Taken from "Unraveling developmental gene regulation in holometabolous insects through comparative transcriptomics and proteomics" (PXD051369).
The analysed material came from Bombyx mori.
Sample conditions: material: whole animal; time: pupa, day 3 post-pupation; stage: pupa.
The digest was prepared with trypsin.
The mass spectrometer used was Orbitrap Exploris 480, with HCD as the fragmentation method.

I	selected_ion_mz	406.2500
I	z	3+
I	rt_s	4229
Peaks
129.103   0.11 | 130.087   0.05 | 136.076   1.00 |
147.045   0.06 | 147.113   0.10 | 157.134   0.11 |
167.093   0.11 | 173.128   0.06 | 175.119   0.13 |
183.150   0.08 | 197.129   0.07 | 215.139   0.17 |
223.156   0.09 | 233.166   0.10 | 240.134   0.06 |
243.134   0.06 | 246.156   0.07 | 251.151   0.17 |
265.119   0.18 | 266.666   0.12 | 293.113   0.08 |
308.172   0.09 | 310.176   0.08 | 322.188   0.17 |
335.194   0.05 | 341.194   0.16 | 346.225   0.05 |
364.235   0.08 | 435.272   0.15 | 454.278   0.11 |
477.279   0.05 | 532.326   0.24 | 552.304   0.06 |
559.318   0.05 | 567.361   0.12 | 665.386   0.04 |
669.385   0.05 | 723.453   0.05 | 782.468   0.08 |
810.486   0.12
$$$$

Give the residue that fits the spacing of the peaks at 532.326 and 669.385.
The match is histidine (H): gap 137.059, residue mass 137.059.

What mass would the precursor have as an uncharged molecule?
In daltons, 1215.728, from (m/z − 1.00728) × 3.

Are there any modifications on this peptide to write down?
No, none to report.

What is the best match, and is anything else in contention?
ALHLLHPIFR (almost certain, 99%)

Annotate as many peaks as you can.
532.326 (y4), 322.188 (b3), 435.272 (b4), 175.119 (y1), 266.666 (y4 2+), 157.134 (a2), 364.235 (LHL internal), 782.468 (b7), 669.385 (y5), 335.194 (y5 2+)

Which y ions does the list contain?
y1, y4 and y5.

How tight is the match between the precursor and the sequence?
That is an error of +3.4 ppm, since the calculated m/z is 406.2486.

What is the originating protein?
Phytanoyl-CoA dioxygenase domain-containing protein 1 (A0A8R2GD98), residues 142 to 151 (shared; other genes: 1).